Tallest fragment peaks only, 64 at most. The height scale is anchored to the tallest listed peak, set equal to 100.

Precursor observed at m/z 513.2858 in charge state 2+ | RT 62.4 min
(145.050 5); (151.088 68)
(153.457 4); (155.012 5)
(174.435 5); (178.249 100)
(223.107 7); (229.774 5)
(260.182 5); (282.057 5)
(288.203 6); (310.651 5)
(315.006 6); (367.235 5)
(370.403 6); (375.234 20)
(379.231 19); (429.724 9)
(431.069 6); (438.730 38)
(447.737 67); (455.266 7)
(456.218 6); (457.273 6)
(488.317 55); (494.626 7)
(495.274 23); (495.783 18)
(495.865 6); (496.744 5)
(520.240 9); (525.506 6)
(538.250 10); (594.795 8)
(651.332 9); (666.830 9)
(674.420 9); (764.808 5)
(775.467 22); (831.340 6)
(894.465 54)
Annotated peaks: 288.203 is y_2, 375.234 is y_3, 488.317 is y_4, 674.420 is y_6, 775.467 is y_7, 538.250 is b_5, 651.332 is b_6, 894.465 is b_8, 447.737 is b_8²⁺, 379.231 is y_7-H2O²⁺, 520.240 is b_5-H2O, 438.730 is b_8-H2O²⁺, 223.107 is a_2
Matches:
1. SYTSVLSRL (99%)
PTMs: none; Error: +1.7 ppm; Share of listed intensity explained: 48%; Cleavages seen: 6 of 8; Protein match: Ectopic P granules protein 5 homolog (EPG5, Q9HCE0); Species: Homo sapiens; Residues whose order the peaks leave open: S1-Y2, S4-V5

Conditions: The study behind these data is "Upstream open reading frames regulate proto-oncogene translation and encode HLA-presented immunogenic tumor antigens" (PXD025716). Material from Homo sapiens was analysed. Recorded for this sample: material: CD34-enriched hematopoietic progenitor cells from mobilized blood; clinical group: benign (no hematological malignancy); extract: HLA class I peptides (W6/32 immunoaffinity); method: nano-LC-MS/MS, Orbitrap Fusion Lumos, CID, positive. The spectra come from peptides that were not subjected to protease digestion. Fragmentation = CID.